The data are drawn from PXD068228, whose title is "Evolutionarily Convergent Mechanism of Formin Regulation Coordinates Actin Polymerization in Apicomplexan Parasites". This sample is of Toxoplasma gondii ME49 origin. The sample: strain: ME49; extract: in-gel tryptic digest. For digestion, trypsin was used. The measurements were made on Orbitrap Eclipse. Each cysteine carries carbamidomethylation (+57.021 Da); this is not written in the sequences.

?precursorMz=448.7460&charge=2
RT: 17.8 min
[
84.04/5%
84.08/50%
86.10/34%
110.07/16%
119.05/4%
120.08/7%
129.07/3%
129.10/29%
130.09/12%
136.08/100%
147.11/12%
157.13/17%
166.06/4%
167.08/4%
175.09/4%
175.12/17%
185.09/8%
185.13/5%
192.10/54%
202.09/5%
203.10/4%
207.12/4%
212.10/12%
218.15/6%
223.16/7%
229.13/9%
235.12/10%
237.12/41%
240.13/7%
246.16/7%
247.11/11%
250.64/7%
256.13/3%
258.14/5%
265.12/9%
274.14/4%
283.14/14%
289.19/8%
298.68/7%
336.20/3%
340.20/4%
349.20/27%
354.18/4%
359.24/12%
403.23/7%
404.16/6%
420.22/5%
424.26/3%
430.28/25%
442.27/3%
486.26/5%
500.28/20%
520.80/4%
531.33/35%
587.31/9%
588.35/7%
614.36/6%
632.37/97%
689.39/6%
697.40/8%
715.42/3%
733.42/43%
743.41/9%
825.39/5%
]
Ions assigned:
| m/z | ion |
|---|---|
| 175.12 | y1 +R |
| 246.16 | y2 +A |
| 359.24 | y3 +I |
| 430.28 | y4 +A |
| 531.33 | y5 +T |
| 632.37 | y6 +T |
| 733.42 | y7 +T |
| 265.12 | b2 +YT |
| 229.13 | y2-NH3 |
| 614.36 | y6-H2O |
| 247.11 | b2-H2O |
| 237.12 | a2 |
| 157.13 | int. AI-CO |
| 185.09 | int. TT-H2O |
| 185.13 | int. AI |
| 203.10 | int. TT |
| 256.13 | int. TTA-H2O |
| 274.14 | int. TTA |
| 86.10 | L/I immonium |
| 136.08 | Y immonium |
Candidate: YTTTAIAR, secure
Modified residues: none | Chemical formula: C39H65N11O13 | Monoisotopic mass: 895.4763 Da | Intensity explained: 53% | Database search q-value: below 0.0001 | Source protein: Microtubule-binding protein (TGME49_249990, A0A125YQ73) | Location: 808-815 | Species: Toxoplasma gondii | Neutral mass: 895.477 Da | Order not fixed by the main ion series: none